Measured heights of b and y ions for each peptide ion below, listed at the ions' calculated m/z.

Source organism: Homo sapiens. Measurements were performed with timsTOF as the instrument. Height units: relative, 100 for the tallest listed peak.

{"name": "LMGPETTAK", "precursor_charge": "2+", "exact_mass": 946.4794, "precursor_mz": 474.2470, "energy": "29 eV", "mass_to_charge": [245.132,319.198,420.245,549.288,629.296,646.341,703.362,730.344,834.403], "int": [27,33,43,21,20,28,100,18,38], "ion": ["b2","y3","y4","y5","b6","y6","y7","b7","y8"]}

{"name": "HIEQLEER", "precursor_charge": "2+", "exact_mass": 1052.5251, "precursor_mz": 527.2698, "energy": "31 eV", "mass_to_charge": [304.162,380.193,433.204,508.251,546.288,621.336,674.347,750.378,803.389,916.473], "int": [79,31,55,50,45,96,66,50,100,71], "ion": ["y2","b3","y3","b4","y4","b5","y5","b6","y6","y7"]}

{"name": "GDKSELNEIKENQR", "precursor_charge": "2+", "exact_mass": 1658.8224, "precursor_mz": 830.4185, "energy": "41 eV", "mass_to_charge": [301.151,388.183,417.220,517.225,546.263,630.309,674.358,744.352,787.442,873.395,1114.574,1143.612], "int": [76,78,55,82,100,79,77,61,36,73,54,53], "ion": ["b3","b4","y3","b5","y4","b6","y5","b7","y6","b8","b10","y9"]}

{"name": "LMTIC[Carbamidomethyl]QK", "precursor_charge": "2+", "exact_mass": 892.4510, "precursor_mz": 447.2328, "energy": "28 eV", "mass_to_charge": [245.132,275.171,435.202,459.264,548.286,649.334,747.353,780.374], "int": [52,52,90,100,79,50,19,41], "ion": ["b2","y2","y3","b4","y4","y5","b6","y6"]}

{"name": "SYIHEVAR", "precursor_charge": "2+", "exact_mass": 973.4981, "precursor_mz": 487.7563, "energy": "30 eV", "mass_to_charge": [251.103,345.224,474.267,501.246,611.326,630.288,724.410], "int": [37,36,49,25,100,15,66], "ion": ["b2","y3","y4","b4","y5","b5","y6"]}